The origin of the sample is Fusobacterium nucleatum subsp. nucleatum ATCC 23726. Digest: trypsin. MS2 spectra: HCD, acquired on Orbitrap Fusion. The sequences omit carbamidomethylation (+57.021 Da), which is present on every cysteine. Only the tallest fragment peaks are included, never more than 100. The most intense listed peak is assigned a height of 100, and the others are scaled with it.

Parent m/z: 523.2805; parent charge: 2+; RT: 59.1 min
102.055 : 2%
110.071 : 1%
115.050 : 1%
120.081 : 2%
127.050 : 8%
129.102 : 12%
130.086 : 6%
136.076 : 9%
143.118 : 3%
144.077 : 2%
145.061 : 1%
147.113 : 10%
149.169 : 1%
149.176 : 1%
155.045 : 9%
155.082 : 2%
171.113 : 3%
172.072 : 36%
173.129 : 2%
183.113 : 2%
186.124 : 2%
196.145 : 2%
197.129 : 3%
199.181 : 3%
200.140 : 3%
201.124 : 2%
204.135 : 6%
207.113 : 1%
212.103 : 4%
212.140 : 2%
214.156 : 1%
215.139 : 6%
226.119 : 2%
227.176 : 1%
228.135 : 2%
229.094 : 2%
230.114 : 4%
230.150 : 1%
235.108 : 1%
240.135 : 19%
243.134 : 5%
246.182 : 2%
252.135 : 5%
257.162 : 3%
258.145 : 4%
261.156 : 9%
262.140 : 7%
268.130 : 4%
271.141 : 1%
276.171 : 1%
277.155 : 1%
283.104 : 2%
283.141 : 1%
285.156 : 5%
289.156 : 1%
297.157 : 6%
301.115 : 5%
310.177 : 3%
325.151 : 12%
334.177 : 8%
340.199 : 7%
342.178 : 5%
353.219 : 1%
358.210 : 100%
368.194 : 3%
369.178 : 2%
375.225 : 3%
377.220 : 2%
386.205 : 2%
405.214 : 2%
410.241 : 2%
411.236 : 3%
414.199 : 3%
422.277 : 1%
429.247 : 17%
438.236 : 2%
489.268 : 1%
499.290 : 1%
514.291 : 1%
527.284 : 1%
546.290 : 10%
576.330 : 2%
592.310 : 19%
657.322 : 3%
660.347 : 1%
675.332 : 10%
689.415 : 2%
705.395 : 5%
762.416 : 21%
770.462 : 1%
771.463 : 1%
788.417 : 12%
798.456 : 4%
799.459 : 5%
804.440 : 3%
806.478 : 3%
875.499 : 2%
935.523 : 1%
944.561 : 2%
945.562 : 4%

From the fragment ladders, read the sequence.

Neutral precursor mass: 1044.546 Da, from m/z 523.2805 at charge 2+.

The y-ion series, read from the C-terminus, with a start of 19.018 (water plus a proton):
y1 147.113: +128.095 = K
y2 262.140: +115.027 = D
y3 375.225: +113.085 = L/I
y4 489.268: +114.043 = N
y5 546.290: +57.022 = G
y6 675.332: +129.042 = E
y7 788.417: +113.085 = L/I
Delta mass, final y ion to intact peptide (MH+): 257.14 = a gap that fits E + K, or R + T (order open)

b ladder, read from the N-terminal end, beginning with a proton (1.007):
b2 145.061: +144.054 = a gap that fits G + S (order open)
b3 258.145: +113.084 = L/I

These singly charged ions give only part of the sequence: [144.054 Da]LLEGNLDK. Mass does not tell L from I, so L stands for either.

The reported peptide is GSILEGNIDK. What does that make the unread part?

144.054 Da is GS, whose residues add up to 144.053.
Peptide mass: 1044.545 Da (calculated).

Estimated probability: 99%
Interpreted peaks: 147.113: y1; 262.140: y2; 375.225: y3; 489.268: y4; 546.290: y5; 675.332: y6; 788.417: y7; 145.061: b2; 258.145: b3; 129.102: y1-H2O; 130.086: y1-NH3; 657.322: y6-H2O; 127.050: b2-H2O; 240.135: b3-H2O; 353.219: b4-H2O; 230.150: a3; 102.055: E immonium
Likely interfering peptide: GNIGIYAPGGK, 2+, precursor 523.78. Ions: 172.072: b2; 204.135: y2; 261.156: y3; 285.156: b3; 342.178: b4; 358.210: y4; 429.247: y5; 592.310: y6; 705.395: y7; 762.416: y8; 875.499: y9